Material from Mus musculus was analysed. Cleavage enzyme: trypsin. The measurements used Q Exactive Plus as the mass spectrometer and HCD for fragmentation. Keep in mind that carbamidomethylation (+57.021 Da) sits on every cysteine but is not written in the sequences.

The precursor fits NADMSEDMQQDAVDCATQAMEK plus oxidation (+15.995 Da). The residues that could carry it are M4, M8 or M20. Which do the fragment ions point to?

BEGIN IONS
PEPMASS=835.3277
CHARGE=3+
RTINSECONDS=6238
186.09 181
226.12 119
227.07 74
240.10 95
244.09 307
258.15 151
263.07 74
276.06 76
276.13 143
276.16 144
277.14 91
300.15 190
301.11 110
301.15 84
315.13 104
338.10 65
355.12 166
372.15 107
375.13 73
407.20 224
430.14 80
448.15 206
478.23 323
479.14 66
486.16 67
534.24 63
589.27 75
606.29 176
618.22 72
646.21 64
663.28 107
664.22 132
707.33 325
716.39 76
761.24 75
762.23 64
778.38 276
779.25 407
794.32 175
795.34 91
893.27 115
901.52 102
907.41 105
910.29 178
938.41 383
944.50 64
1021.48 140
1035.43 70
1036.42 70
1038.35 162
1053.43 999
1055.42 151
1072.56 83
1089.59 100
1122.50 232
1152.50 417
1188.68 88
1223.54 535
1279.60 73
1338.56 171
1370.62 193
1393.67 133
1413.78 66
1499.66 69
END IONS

M4 is the site: NADM[+15.9949]SEDMQQDAVDCATQAMEK. Localization to M4 is in line with b4 at 448.15, b6 at 664.22 and b7 at 779.25; localization to M8 is not. The observation of y9 at 1053.43, y10 at 1152.50 and y11 at 1223.54 is consistent with M4 and inconsistent with M20.

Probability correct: 99%
Marked peaks:
- b2, 186.09
- internal QD, 244.09
- y2-18, 258.15
- internal DM[+15.9949], 263.07
- internal DC, 276.06
- b3, 301.11
- internal ATQ, 301.15
- internal QDA, 315.13
- internal QQD, 372.15
- internal DMQ, 375.13
- y3, 407.20
- b4-18, 430.14
- b4, 448.15
- y4, 478.23
- internal DM[+15.9949]SE, 479.14
- y5-17, 589.27
- y5, 606.29
- b6-18, 646.21
- b6, 664.22
- y6, 707.33
- b7-18, 761.24
- b7-17, 762.23
- y7, 778.38
- b7, 779.25
- b8-17, 893.27
- b8, 910.29
- y8, 938.41
- y9-18, 1035.43
- b9, 1038.35
- y9, 1053.43
- y10, 1152.50
- y11, 1223.54
- y12, 1338.56
Likely co-fragmented peptide: VAEFTTNLMEEEEK [z=2] - b3 300.15, y4 534.24, y6 794.32, y9 1122.50, y11 1370.62, y12 1499.66